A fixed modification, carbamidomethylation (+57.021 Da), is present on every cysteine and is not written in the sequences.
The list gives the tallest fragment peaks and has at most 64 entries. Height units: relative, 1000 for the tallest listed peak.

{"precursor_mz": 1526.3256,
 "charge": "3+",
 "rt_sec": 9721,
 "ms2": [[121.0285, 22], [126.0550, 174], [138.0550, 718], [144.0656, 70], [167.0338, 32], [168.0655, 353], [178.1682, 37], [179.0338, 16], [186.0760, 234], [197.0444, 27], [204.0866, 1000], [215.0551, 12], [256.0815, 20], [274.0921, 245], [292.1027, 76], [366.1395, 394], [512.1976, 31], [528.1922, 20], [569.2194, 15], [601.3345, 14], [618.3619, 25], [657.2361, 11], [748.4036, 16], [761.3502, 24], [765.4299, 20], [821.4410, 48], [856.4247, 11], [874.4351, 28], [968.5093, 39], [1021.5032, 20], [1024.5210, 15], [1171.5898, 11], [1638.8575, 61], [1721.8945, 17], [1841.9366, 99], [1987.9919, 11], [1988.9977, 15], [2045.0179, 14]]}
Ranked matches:
1) MTQESALIFPFLNK, glycosylated (about 2936 Da of glycan, composition uncertain), taking the precursor as the M+2 isotope peak: 90%
Measured neutral mass: 4575.955 Da
Annotated peaks: 138.0550 -> HexNAc fragment oxonium, 144.0656 -> HexNAc fragment oxonium, 168.0655 -> HexNAc-2H2O oxonium, 186.0760 -> HexNAc-H2O oxonium, 204.0866 -> HexNAc oxonium, 274.0921 -> NeuAc-H2O oxonium, 292.1027 -> NeuAc oxonium, 366.1395 -> HexHexNAc oxonium, 512.1976 -> HexHexNAcFuc oxonium, 528.1922 -> Hex2HexNAc oxonium, 601.3345 -> y5-NH3, 618.3619 -> y5, 657.2361 -> HexHexNAcNeuAc oxonium, 748.4036 -> y6-NH3, 761.3502 -> b7, 765.4299 -> y6, 856.4247 -> b8-H2O, 874.4351 -> b8, 1021.5032 -> b9, 1638.8575 -> Y0, 1841.9366 -> Y1, 1987.9919 -> Y1+Fuc, 1988.9977 -> Y1+Fuc 13C, 2045.0179 -> Y2

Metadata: Sample details: organism: Mus musculus; material: brain; treatment: untreated; extract: C18 desalting, MAX then HILIC glycopeptide enrichment. Enzyme: trypsin. Fragmentation: HCD; instrument: Orbitrap Fusion Lumos.